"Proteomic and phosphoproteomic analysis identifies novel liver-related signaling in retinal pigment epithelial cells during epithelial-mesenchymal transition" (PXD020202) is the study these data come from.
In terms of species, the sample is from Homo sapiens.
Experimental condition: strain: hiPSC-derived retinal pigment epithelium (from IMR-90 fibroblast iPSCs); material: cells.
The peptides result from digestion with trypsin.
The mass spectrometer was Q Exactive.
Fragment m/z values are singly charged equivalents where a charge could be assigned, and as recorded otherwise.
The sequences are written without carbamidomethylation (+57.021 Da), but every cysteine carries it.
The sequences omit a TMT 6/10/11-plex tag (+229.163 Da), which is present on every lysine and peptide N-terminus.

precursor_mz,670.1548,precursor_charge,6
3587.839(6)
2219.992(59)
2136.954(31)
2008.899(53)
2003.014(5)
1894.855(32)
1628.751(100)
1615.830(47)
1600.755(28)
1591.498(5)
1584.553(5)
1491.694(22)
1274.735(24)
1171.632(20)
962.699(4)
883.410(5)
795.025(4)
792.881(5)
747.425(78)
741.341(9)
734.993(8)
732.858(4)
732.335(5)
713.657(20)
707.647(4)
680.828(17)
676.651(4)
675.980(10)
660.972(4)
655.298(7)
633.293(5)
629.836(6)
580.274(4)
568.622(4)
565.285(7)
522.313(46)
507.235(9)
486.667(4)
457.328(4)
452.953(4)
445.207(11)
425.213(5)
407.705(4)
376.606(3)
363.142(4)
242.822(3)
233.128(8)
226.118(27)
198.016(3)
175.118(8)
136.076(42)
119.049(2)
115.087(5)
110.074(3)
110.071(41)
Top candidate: SSEPVREDSSGMHHENQTYPPYSPQAQPQPIHR (0.90)
PTMs: only the fixed ones
Formula: C169[13C]4H260N51[15N]O57S
Precursor mass error: -0.5 ppm
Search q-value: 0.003
From protein: Tight junction protein 1 (TJP1, Q07157)
Residues: 877-909
Species: Homo sapiens
Measured neutral mass: 4014.885 Da
Order not fixed by the main ion series: S1-D8, S9-G11, T18-Y19, P20-Y22, P24-Q27, P28-Q29, P30-H32
Peak assignments:
3587.839(6) = ?
2219.992(59) = b18-H2O
2136.954(31) = b17
2008.899(53) = b16
2003.014(5) = ?
1894.855(32) = b15
1628.751(100) = b13
1615.830(47) = y14
1600.755(28) = a13
1591.498(5) = ?
1584.553(5) = ?
1491.694(22) = b12
1274.735(24) = ?
1171.632(20) = y10
962.699(4) = ?
883.410(5) = b14++
795.025(4) = ?
792.881(5) = ?
747.425(78) = y6
741.341(9) = ?
734.993(8) = ?
732.858(4) = ?
732.335(5) = ?
713.657(20) = ?
707.647(4) = ?
680.828(17) = b11++
676.651(4) = ?
675.980(10) = ?
660.972(4) = ?
655.298(7) = ?
633.293(5) = ?
629.836(6) = y11++
580.274(4) = ?
568.622(4) = ?
565.285(7) = b8++
522.313(46) = y4
507.235(9) = ?
486.667(4) = ?
457.328(4) = ?
452.953(4) = ?
445.207(11) = int. PPYS
425.213(5) = int. PQAQ
407.705(4) = ?
376.606(3) = ?
363.142(4) = ?
242.822(3) = ?
233.128(8) = ?
226.118(27) = int. PQ
198.016(3) = ?
175.118(8) = y1
136.076(42) = imm Y
119.049(2) = ?
115.087(5) = ?
110.074(3) = ?
110.071(41) = imm H